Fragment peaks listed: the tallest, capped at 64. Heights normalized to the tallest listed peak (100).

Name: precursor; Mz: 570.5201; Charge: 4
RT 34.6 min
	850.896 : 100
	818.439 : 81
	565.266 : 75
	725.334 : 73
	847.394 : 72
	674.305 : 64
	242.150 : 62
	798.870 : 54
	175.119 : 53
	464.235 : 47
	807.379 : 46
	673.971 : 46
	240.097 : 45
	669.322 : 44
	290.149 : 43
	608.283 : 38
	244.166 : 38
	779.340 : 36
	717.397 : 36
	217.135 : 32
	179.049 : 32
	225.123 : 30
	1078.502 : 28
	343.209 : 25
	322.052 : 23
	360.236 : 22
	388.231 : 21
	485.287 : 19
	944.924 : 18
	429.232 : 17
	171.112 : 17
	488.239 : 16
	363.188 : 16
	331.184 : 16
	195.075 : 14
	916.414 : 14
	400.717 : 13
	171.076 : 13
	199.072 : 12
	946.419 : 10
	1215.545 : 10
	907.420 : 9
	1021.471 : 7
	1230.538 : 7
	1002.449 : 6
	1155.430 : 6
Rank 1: LQQESPFSFHGNKAEDTSEK (prob. 0.99)
Modified residues: none; Formula: C98H147N27O36; Calculated monoisotopic mass: 2278.0502 Da; Mass error: +0.5 ppm; Measured neutral mass: 2278.051 Da
Fragment annotation:
	850.896 : 100 b15^2+
	818.439 : 81 unknown
	565.266 : 75 y15^3+
	725.334 : 73 y13^2+
	847.394 : 72 y15^2+
	674.305 : 64 unknown
	242.150 : 62 b2
	798.870 : 54 y14^2+
	175.119 : 53 unknown
	464.235 : 47 y4
	807.379 : 46 unknown
	673.971 : 46 unknown
	240.097 : 45 unknown
	669.322 : 44 unknown
	290.149 : 43 unknown
	608.283 : 38 y11^2+
	244.166 : 38 unknown
	779.340 : 36 y7
	717.397 : 36 unknown
	217.135 : 32 unknown
	179.049 : 32 unknown
	225.123 : 30 b2-NH3
	1078.502 : 28 y10
	343.209 : 25 unknown
	322.052 : 23 unknown
	360.236 : 22 unknown
	388.231 : 21 unknown
	485.287 : 19 unknown
	944.924 : 18 unknown
	429.232 : 17 unknown
	171.112 : 17 unknown
	488.239 : 16 unknown
	363.188 : 16 y3
	331.184 : 16 unknown
	195.075 : 14 unknown
	916.414 : 14 unknown
	400.717 : 13 unknown
	171.076 : 13 unknown
	199.072 : 12 unknown
	946.419 : 10 y17-H2O^2+
	1215.545 : 10 y11
	907.420 : 9 unknown
	1021.471 : 7 y9
	1230.538 : 7 unknown
	1002.449 : 6 b18^2+
	1155.430 : 6 unknown

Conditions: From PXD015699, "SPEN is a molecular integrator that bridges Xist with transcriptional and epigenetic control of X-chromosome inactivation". Species: Mus musculus. Experimental condition: material: nuclear extract; extract: GFP-trap immunoprecipitate. The digestion used trypsin. Spectra were recorded on Q Exactive HF-X using HCD fragmentation.